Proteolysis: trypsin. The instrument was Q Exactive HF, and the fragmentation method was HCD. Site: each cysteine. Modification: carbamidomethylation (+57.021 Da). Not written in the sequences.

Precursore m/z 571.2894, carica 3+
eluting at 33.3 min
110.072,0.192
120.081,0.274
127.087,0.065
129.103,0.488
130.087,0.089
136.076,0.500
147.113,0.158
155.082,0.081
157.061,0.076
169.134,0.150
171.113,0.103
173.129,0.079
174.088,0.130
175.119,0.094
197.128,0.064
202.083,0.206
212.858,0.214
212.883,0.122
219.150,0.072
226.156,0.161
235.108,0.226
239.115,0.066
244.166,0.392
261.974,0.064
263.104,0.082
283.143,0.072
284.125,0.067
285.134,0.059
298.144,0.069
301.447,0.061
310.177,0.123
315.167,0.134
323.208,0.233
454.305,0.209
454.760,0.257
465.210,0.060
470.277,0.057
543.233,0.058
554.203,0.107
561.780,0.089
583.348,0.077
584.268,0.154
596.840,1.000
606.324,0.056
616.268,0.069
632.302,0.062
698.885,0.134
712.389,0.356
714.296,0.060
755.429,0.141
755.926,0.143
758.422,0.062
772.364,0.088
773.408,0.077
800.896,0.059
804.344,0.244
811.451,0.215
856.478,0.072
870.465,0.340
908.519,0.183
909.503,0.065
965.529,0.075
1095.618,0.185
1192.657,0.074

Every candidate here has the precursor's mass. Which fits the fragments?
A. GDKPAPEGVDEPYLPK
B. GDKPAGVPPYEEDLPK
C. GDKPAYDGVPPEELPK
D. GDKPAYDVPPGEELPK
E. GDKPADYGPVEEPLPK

Selected: E, GDKPADYGPVEEPLPK. A count of matched b and y ions gives 2 for A, 2 for B, 8 for C, 4 for D and 11 for E.

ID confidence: confident
Peak assignments:
ion	m/z
imm(Y)	136.08
y(1)-H2O	129.10
y(2)	244.17
y(6)	712.39
y(8)(2+)	454.76
b(8)	804.34
y(7)	811.45
y(4)	454.31
y(8)	908.52
y(2)-H2O	226.16
y(1)	147.11
b(6)	584.27
y(1)-NH3	130.09
y(5)	583.35
y(9)	965.53
b(3)-H2O	283.14
b(3)-NH3	284.13